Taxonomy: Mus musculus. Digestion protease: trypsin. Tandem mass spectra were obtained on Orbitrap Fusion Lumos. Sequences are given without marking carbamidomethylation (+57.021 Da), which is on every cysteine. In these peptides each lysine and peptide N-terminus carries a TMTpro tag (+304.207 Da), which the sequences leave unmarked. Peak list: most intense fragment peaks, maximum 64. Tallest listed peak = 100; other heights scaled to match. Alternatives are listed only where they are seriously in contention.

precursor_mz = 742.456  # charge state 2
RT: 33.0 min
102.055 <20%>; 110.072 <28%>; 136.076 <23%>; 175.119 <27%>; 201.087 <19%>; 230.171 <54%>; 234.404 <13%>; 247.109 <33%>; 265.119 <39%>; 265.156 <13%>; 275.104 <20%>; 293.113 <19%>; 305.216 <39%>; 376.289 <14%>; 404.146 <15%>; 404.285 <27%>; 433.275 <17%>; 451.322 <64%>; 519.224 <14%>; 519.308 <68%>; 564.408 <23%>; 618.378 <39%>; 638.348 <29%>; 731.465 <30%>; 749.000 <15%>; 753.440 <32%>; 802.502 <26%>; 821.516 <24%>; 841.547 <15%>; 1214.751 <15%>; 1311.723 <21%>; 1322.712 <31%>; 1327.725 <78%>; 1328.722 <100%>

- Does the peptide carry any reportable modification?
  None.

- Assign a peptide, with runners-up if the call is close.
  VDVIAGSSK 99%

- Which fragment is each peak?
  b2	519.31
y1	451.32
whole tag	305.22
b3	618.38
y5	753.44
b4	731.47
b1	404.29
b5	802.50
a1	376.29

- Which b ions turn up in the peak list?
  b1, b2, b3, b4 and b5.

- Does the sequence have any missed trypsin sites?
  None present.